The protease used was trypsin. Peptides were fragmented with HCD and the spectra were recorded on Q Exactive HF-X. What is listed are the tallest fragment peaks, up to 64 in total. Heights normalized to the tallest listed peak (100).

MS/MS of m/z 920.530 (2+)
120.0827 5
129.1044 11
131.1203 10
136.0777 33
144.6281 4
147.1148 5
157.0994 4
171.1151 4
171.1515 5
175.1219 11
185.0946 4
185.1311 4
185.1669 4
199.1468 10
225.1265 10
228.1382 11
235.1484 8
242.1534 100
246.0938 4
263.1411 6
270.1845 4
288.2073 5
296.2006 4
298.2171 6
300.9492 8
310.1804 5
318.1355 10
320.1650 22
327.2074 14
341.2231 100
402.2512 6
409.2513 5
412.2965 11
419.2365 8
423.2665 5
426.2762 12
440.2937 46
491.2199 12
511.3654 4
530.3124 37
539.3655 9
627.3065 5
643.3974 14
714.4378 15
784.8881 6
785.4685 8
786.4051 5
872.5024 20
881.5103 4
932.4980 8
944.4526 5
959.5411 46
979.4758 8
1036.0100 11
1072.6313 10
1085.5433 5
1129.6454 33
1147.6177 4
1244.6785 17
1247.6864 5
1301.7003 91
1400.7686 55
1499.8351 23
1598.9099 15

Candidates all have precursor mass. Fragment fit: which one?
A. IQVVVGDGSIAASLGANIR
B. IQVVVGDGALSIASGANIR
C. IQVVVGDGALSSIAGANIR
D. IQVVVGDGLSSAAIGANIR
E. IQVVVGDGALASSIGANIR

Option D.

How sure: very strong
What each peak is: int VG-CO (129.1044), int VG (157.0994), int GL (171.1151), int VV-CO (171.1515), y1 (175.1219), int AI (185.1311), int VV (199.1468), b2-NH3 (225.1265), int QV (228.1382), b2 (242.1534), y2 (288.2073), int VVV (298.2171), int QVV (327.2074), b3 (341.2231), y3 (402.2512), a4 (412.2965), b4-NH3 (423.2665), int QVVV (426.2762), b4 (440.2937), a5 (511.3654), y5 (530.3124), b5 (539.3655), y6 (643.3974), y7 (714.4378), y8 (785.4685), y9 (872.5024), y10 (959.5411), y11 (1072.6313), y12 (1129.6454), y13 (1244.6785), y14 (1301.7003), y15 (1400.7686), y16 (1499.8351), y17 (1598.9099)